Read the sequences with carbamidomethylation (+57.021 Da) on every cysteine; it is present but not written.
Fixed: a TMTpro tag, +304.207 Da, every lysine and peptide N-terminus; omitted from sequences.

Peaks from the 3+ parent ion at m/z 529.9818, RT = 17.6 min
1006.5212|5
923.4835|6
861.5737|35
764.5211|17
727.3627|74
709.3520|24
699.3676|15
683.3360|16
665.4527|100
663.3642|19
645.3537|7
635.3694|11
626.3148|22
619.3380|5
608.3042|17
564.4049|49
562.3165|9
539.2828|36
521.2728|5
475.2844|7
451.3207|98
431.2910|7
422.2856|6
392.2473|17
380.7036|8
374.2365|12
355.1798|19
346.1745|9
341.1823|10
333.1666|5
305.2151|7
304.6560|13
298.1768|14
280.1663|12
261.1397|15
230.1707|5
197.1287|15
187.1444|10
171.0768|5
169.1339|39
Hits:
* SM(ox)STPVTLK | 99%
Mass error: +2.3 ppm
Share of listed intensity explained: 81%
Cleavages seen: 8 of 8
Residues the ladder does not order: none
Labelled peaks:
* 451.3207 = y1
* 564.4049 = y2
* 665.4527 = y3
* 764.5211 = y4
* 861.5737 = y5
* 431.2910 = y5++
* 392.2473 = b1
* 539.2828 = b2
* 626.3148 = b3
* 727.3627 = b4
* 923.4835 = b6
* 422.2856 = y5-H2O++
* 475.2844 = b2-CH4SO
* 521.2728 = b2-H2O
* 562.3165 = b3-CH4SO
* 608.3042 = b3-H2O
* 663.3642 = b4-CH4SO
* 709.3520 = b4-H2O
* 1006.5212 = b7-H2O
* 699.3676 = a4
* 169.1339 = int PV-CO
* 197.1287 = int PV
* 280.1663 = int TPV-H2O
* 298.1768 = int TPV
* 305.2151 = cleaved tag

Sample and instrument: Organism: Mus musculus. Sample details: multiplex: pooled TMTpro-16plex channels of mixed experimental conditions. The enzyme used for digestion was trypsin. Mass spectrometer Orbitrap Eclipse, fragmentation HCD.